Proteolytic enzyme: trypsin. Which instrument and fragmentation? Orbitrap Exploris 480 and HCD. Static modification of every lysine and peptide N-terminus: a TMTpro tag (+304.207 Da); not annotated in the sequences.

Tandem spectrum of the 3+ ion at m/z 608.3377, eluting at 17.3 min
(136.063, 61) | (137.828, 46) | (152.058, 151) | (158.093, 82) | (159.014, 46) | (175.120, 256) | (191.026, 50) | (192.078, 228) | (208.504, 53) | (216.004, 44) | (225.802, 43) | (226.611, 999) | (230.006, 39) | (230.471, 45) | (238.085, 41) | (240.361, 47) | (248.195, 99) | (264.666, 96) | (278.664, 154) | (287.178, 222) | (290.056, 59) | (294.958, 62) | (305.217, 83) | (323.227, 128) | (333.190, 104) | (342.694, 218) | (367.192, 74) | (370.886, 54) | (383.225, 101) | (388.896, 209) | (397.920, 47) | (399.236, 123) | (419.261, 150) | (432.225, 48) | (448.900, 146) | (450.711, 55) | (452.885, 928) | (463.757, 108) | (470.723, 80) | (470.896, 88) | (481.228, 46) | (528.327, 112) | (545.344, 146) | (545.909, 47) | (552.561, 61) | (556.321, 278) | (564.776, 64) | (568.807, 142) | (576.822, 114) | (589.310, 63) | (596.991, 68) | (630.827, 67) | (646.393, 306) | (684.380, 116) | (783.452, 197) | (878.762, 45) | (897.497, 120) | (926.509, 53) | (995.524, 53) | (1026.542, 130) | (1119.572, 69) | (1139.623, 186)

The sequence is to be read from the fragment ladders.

From precursor m/z 608.3377 and charge 3+, the neutral mass comes to 1821.991 Da.

Stepping through the y ions from the C-terminus, beginning from water plus a proton (19.018):
y1 175.120: +156.102 = R
y3 333.190: +158.070 = perhaps A + S, or G + T (order unknown)
y5 545.344: +212.154 = perhaps L/I + V (order unknown)
y6 646.393: +101.049 = T
y7 783.452: +137.059 = H
y8 897.497: +114.045 = N
y9 1026.542: +129.045 = E
y10 1139.623: +113.081 = L/I
Final y -> MH+: 683.38 = a gap, left open

The b ions, taken from the N-terminus, build up from a proton (1.007):
b1 419.261: +418.254 = N with the terminal +304.21
b2 556.321: +137.060 = H
b3 684.380: +128.059 = Q
b5 926.509: +242.129 = perhaps E + L/I (order unknown)

That gives NHQLENHT(212.154 Da)(158.070 Da)R; these steps do not settle the rest. L = Leu or Ile.

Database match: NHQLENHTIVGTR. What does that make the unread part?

The gap of 212.154 is IV, calculated 212.152.
The gap of 158.070 is GT, calculated 158.069.
Total: 1821.977 Da calculated, 1821.991 Da from the precursor.

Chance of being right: 0.99
Interpreted peaks: 158.093: y1-NH3; 175.120: y1; 278.664: b2(2+); 305.217: cleaved tag; 333.190: y3; 342.694: b3(2+); 383.225: y7-H2O(2+); 399.236: b4(2+); 419.261: b1; 463.757: b5(2+); 528.327: a2; 545.344: y5; 556.321: b2; 589.310: b7(2+); 630.827: b8-H2O(2+); 646.393: y6; 684.380: b3; 783.452: y7; 897.497: y8; 926.509: b5; 1026.542: y9; 1139.623: y10